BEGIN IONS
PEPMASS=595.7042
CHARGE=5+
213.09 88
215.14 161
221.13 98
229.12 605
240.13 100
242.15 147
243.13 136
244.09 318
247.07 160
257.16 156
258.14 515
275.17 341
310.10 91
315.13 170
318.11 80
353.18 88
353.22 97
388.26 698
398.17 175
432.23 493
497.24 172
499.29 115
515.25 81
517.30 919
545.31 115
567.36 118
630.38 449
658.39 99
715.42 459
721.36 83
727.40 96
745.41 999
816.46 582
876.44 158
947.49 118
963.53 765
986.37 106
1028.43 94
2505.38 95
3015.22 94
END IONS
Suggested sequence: ADQTVLTEDEKKELENLAAMDLELQK - 90%
PTMs: none
Formula: C126H212N32O48S
Intensity explained: 65%
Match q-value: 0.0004
Protein's organism: Homo sapiens
Residues the ladder does not order: A1-Q3, T4-V5, L6-A18, Q25-K26
Marked peaks:
215.14,int. LT
229.12,int. DL
242.15,int. LQ
243.13,int. EL
244.09,int. DQ
247.07,int. MD
257.16,y2-H2O
258.14,y2-NH3
275.17,y2
315.13,b3
318.11,int. AMD
388.26,y3
398.17,b4-H2O
497.24,b5-H2O
499.29,y4-H2O
515.25,b5
517.30,y4
630.38,y5
727.40,y6-H2O
745.41,y6
876.44,y7
947.49,y8

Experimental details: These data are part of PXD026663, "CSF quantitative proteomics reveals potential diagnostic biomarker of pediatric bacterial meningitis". The origin of the sample is Homo sapiens. enzyme=trypsin. Instrument for these spectra: Q Exactive. Fragment peaks have been charge-reduced to 1+ wherever their charge could be determined.